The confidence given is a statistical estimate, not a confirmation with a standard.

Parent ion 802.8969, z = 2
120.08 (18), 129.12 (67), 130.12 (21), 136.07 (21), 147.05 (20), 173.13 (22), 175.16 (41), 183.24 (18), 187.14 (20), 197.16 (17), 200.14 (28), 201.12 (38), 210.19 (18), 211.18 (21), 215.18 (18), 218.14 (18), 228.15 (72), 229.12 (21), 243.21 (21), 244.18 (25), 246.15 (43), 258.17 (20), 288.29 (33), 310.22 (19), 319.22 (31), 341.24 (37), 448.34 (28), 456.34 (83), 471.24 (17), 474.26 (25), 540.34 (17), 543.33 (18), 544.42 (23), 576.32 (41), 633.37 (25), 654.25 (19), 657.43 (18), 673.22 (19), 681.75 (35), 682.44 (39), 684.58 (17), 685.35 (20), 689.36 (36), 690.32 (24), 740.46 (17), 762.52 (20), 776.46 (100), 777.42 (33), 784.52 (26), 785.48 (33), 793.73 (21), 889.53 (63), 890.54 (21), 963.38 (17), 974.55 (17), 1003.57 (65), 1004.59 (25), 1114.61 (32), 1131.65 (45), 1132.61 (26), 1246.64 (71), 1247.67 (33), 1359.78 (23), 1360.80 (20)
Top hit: [+57.0215]-STLDQNLSLQESGR, probability 0.65
Precursor neutral mass: 1603.779 Da
Peak assignments: 175.16 y1 | 215.18 y2-NH3 | 218.14 a2 | 228.15 b2-H2O | 246.15 b2 | 319.22 y3 | 341.24 b3-H2O | 448.34 y4 | 456.34 b4-H2O | 474.26 b4 | 576.32 y5 | 689.36 y6 | 776.46 y7 | 777.42 y7 isotope | 889.53 y8 | 890.54 y8 isotope | 1003.57 y9 | 1004.59 y9 isotope | 1114.61 y10-NH3 | 1131.65 y10 | 1132.61 y10 isotope | 1246.64 y11 | 1247.67 y11 isotope | 1359.78 y12 | 1360.80 y12 isotope

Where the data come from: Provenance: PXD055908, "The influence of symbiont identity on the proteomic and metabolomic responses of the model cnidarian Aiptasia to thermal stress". The origin of the sample is Exaiptasia diaphana. Sample conditions: material: host tissue fraction (symbionts removed). The protease here was trypsin. Instrument = Orbitrap Fusion Lumos; fragmentation = HCD. The fragment scans are low resolution (about ±0.5 m/z).